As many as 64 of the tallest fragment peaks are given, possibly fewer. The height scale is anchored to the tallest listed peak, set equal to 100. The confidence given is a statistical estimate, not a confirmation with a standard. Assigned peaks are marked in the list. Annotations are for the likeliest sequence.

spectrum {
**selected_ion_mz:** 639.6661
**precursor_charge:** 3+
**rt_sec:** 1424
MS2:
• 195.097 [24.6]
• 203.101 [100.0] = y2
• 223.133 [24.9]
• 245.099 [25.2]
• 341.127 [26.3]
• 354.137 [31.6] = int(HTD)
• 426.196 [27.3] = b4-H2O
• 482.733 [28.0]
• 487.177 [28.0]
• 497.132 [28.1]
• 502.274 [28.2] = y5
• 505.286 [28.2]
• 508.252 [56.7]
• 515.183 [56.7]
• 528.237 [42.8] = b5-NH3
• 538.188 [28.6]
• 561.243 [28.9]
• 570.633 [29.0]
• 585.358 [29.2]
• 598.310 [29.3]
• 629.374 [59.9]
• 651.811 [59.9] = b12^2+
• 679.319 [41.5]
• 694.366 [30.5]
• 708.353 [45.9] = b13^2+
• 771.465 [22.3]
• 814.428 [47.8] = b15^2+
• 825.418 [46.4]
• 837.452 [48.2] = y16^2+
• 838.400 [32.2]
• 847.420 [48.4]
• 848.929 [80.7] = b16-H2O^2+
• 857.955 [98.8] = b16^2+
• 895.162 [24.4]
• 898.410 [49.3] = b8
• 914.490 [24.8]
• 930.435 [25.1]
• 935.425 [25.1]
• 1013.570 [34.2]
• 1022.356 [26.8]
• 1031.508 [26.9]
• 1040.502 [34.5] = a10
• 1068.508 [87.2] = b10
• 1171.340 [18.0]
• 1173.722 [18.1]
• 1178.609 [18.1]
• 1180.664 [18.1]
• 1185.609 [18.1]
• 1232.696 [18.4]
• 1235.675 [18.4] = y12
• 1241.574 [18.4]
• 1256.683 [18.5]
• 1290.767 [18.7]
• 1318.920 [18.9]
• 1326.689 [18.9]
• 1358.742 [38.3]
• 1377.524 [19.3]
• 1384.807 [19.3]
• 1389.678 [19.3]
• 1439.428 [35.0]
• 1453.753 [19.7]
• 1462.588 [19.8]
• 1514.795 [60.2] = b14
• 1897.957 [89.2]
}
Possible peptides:
1. DQLSTHTDGIPHLVLSPS [0.99]
PTMs: none
Theoretical neutral mass: 1915.9640 Da
Error: +6.5 ppm
Share of listed intensity explained: 38%
Bonds covered: 9 of 17
Taxon: Homo sapiens
Order taken from the database: D1-Q2, L3-H6, T7-D8, G9-I10, P11-H12, P17-S18

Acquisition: Organism: Homo sapiens. Conditions of this sample: run type: fraction series; strain: IHW09093; material: HLA-homozygous B lymphoblastoid cells; medium: RPMI with 15% fetal bovine serum and sodium pyruvate; extract: HLA-DQ-bound peptides (SPVL3 antibody affinity eluate); fraction: RP-HPLC fraction 22. Measurement was carried out with no protease digestion. MS/MS acquired on TripleTOF 5600.